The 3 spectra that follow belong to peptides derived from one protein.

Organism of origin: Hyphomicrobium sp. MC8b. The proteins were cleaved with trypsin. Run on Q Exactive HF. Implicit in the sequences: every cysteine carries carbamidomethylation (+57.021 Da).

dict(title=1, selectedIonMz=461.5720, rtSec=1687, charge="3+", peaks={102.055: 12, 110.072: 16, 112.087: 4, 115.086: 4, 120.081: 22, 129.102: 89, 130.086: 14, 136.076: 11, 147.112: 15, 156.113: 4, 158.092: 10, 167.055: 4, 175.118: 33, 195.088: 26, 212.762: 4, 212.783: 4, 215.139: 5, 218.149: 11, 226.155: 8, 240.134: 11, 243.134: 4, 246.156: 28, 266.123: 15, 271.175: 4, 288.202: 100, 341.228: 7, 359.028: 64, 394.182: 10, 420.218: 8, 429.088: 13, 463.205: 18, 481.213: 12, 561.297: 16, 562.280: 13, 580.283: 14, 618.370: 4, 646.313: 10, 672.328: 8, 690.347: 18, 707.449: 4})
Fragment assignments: y1 (175.118), y2 (288.202), y5 (561.297), y6 (690.347), b2 (195.088), b3 (266.123), b4 (394.182), b5 (481.213), b6 (580.283), y1-NH3 (158.092), y2-NH3 (271.175), y6-H2O (672.328), b5-H2O (463.205), internal IE-CO (215.139), internal IE (243.134), E immonium (102.055), H immonium (110.072), R-NH3 immonium (112.087)
Leading candidate: GHAQSVIETGDLR (99%)

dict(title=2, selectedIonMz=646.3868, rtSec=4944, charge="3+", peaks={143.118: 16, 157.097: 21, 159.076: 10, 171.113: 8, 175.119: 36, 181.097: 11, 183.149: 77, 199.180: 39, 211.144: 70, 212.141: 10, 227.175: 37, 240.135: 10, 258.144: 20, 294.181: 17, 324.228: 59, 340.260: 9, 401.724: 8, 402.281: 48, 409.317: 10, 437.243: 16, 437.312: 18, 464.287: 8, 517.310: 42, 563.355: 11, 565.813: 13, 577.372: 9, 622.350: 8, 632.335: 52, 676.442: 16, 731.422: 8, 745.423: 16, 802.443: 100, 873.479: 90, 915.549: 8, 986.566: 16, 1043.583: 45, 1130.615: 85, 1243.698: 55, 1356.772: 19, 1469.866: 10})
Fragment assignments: y1 (175.119), y3 (402.281), y4 (517.310), y5 (632.335), y6 (745.423), y7 (802.443), y7++ (401.724), y8 (873.479), y8++ (437.243), y9 (986.566), y10 (1043.583), y11 (1130.615), y11++ (565.813), y12 (1243.698), y12++ (622.350), y13 (1356.772), y14 (1469.866), b2 (157.097), b3 (258.144), b3-H2O (240.135), b6-H2O (563.355), b7-H2O (676.442), internal GL-CO (143.118), internal GT (159.076), internal GL (171.113), internal PI-CO (183.149), internal IL-CO (199.180), internal PI (211.144), internal IL (227.175), internal PIL (324.228), internal ILI (340.260), internal PILI (437.312)
Leading candidate: VGTPILILSGLAGIDDKVR (99%)

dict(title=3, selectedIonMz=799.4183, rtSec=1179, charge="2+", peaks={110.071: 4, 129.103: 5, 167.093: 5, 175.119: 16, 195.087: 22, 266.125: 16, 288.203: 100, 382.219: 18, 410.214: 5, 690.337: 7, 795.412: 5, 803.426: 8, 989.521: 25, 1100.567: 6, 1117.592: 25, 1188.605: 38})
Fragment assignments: y1 (175.119), y2 (288.203), y6 (690.337), y7 (803.426), y9 (989.521), y10 (1117.592), y11 (1188.605), b4 (410.214), b8 (795.412), y10-NH3 (1100.567), a4 (382.219), internal GH-CO (167.093), internal GH (195.087), internal GHA (266.125), H immonium (110.071)
Leading candidate: SKGHAQSVIETGDLR (99%)

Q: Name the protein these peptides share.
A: Cell cycle response regulator CtrA (SAMN04488557_0803, A0A1I7MYV6, Hyphomicrobium facile).

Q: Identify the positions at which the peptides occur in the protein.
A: VGTPILILSGLAGIDDKVR (71-89), SKGHAQSVIETGDLR (119-133), GHAQSVIETGDLR (121-133).

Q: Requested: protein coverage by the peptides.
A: 34 of 232 residues; coverage 15%.